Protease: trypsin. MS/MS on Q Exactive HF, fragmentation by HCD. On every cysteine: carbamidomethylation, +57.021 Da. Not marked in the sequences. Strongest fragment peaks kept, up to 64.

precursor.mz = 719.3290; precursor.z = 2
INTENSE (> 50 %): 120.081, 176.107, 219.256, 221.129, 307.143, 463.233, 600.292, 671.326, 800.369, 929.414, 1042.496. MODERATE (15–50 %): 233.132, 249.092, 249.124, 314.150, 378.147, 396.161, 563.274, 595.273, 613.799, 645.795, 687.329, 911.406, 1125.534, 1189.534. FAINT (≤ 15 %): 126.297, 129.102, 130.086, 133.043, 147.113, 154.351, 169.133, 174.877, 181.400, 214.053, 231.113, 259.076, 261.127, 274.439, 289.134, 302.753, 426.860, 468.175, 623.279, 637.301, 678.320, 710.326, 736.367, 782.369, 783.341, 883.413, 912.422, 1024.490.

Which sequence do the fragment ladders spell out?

The precursor ion at m/z 719.3290 carries charge 2+, so its neutral mass is 1436.643 Da.

Take water plus a proton (19.018) as the start and read the y series from the C-terminus:
y1 147.113: +128.095 = K
y2 307.143: +160.030 = C(+57.02)
y? 463.233: +156.090 = a gap (could be R, or G + V, in either order)
y? 600.292: +137.059 = H
y? 671.326: +71.034 = A
y? 800.369: +129.043 = E
y? 929.414: +129.045 = E
y? 1042.496: +113.082 = L/I
y? 1189.534: +147.038 = M(+15.99)
From the last y ion up to MH+: 248.12 = a gap (could be F + T, in either order)

b series, read from the N-terminus, starting from a proton (1.007):
b2 249.124: +248.117 = a gap (could be F + T, in either order)
b3 396.161: +147.037 = M(+15.99)

These steps get as far as [248.117]M(ox)LEEAH[156.090]CK, leaving the gaps open. Any L could be I.

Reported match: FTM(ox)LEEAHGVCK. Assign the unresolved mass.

FT accounts for the 248.117 gap (calc. 248.116).
GV accounts for the 156.090 gap (calc. 156.090).
Its calculated mass is 1436.643 Da, and the precursor gives 1436.643.

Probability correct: 0.99
Identified fragments: immonium F at 120.081, y1-H2O at 129.102, y1-NH3 at 130.086, immonium C(cam) at 133.043, y1 at 147.113, a2 at 221.129, b2-H2O at 231.113, internal M(ox)L-CO at 233.132, internal TM(ox) at 249.092, b2 at 249.124, internal M(ox)L at 261.127, y2-H2O at 289.134, y2 at 307.143, b3-H2O at 378.147, b3 at 396.161, y4 at 463.233, y10-CH4SO(2+) at 563.274, y10(2+) at 595.273, y5 at 600.292, y11-CH4SO(2+) at 613.799, y11(2+) at 645.795, y6 at 671.326, precursor-CH4SO(2+) at 687.329, precursor-H2O(2+) at 710.326, y7-NH3 at 783.341, y7 at 800.369, y8-H2O at 911.406, y8 at 929.414, y9-H2O at 1024.490, y9 at 1042.496, y10-CH4SO at 1125.534, y10 at 1189.534